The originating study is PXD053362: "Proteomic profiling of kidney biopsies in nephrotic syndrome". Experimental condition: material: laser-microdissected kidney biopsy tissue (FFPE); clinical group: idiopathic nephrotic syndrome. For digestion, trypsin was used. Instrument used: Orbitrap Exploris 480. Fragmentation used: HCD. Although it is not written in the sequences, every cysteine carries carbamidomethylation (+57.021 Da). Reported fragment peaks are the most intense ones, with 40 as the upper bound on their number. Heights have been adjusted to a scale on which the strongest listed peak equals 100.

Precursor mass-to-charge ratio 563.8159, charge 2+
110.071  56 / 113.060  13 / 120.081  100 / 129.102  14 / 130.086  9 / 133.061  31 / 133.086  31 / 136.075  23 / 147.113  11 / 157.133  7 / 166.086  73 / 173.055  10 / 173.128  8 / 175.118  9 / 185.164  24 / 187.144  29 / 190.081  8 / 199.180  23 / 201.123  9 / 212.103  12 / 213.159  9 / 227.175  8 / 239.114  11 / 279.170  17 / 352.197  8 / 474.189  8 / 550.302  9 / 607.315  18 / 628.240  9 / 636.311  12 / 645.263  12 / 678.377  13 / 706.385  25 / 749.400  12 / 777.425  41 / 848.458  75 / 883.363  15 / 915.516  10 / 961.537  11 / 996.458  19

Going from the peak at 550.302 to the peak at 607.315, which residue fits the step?
The gap is 57.013, which matches glycine (G), residue mass 57.021.

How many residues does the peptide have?
The peptide is 11 residues long.

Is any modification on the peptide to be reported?
No modification to report.

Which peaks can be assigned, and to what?
mz,ion
166.086,y1 +F
279.170,y2 +L
213.159,b2 +VL
550.302,b5 +AEH
607.315,b6 +G
706.385,b7 +V
777.425,b8 +A
848.458,b9 +A
961.537,b10 +L
185.164,a2
110.071,imm(H)
120.081,imm(F)

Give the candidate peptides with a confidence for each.
VLAEHGVAALF (prob. 99%)

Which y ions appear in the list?
y1 and y2.

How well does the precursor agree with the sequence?
The error is -0.9 ppm, given a calculated m/z of 563.8164.

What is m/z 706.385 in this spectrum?
m/z 706.385 represents b7, namely the first 7 residues (VLAEHGV), charge 1+.